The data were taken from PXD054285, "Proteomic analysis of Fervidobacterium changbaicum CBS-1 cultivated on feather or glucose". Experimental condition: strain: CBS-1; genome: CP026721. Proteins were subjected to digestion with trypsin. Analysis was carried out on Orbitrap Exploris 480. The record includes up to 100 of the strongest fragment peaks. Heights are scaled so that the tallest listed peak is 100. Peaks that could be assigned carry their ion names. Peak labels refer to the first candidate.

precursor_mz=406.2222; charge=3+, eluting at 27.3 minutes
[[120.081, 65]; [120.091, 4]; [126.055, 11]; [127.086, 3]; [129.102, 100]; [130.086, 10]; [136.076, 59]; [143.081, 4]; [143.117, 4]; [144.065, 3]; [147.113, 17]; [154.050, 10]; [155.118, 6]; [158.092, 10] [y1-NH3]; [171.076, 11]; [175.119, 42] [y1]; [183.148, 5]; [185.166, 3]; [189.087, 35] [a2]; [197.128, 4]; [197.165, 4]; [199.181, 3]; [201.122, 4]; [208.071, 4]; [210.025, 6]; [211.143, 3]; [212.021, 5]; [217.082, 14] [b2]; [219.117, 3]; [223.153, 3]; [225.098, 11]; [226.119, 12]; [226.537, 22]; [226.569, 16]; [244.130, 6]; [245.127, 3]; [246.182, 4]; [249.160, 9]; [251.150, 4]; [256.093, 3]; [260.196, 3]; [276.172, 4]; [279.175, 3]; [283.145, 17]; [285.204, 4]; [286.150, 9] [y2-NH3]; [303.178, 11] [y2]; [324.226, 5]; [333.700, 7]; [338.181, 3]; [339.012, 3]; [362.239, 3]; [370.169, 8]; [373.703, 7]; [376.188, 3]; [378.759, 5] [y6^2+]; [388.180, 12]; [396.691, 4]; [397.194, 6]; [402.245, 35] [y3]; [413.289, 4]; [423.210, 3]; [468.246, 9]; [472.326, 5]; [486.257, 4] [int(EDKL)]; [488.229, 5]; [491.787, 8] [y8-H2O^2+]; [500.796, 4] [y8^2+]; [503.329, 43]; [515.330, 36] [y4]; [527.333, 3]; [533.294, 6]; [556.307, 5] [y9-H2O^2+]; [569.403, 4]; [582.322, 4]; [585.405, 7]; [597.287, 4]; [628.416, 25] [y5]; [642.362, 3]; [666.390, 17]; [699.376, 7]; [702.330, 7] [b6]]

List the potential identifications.
  SEEDKLIVQR (prob. 0.99)

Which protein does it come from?
ATP synthase subunit beta (atpD, A0ABX5QTU6), residues 390 to 399.

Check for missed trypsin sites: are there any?
1, C-terminal to K5.

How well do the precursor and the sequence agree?
Since the calculated m/z is 406.2226, the error works out to -0.9 ppm.

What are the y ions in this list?
y1, y2, y3, y4, y5, y6 and y8.